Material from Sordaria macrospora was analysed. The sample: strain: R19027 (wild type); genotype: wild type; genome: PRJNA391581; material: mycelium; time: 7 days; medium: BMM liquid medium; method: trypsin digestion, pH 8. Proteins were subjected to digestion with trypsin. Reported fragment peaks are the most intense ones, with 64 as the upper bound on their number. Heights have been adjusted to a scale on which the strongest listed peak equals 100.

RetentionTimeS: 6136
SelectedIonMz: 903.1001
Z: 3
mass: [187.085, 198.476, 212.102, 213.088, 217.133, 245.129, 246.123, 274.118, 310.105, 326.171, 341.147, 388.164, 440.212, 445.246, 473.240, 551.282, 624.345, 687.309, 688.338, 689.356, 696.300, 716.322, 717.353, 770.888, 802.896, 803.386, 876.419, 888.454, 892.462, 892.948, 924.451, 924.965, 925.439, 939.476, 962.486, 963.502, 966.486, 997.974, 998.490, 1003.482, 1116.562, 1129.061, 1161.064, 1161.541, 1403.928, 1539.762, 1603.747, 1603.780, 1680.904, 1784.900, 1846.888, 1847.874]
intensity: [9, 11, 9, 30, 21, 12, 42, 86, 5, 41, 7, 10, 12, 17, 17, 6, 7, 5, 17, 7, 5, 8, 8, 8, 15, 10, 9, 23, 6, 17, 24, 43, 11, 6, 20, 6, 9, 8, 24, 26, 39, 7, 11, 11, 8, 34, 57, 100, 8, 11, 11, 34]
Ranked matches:
- SWNPDLFPFPENFLDSLHSM[Oxidation]GLK (secure)
Formula: C126H179N29O36S | Calculated monoisotopic mass: 2706.2788 Da | Precursor mass error: -0.1 ppm | From protein: alpha-glucosidase (SMACR_08406, A0A8S8ZKS2) | Location: 698-720 | Taxon: Sordaria macrospora | Neutral mass: 2706.278 Da | Termini: one end was not made by the enzyme | Stretches of unproven order: S1-W2, P4-L6, P8-F9, P10-E11, N12-F13, S16-L17, S19-K23
Assignments: int. NP 212.102, int. PD 213.088, int. FP-28 217.133, int. FP 245.129, a2 246.123, b2 274.118, int. PDL 326.171, b3 388.164, int. NPDL 440.212, int. PDLF 473.240, y5 551.282, y6-64 624.345, y6 688.338, y12^2+ 689.356, b6-17 696.300, int. PENFLD 716.322, int. PDLFPF 717.353, y8 888.454, y16^2+ 924.451, y17^2+ 997.974, y9 1003.482, y10 1116.562, y14-64 1539.762, y14 1603.780, y16 1847.874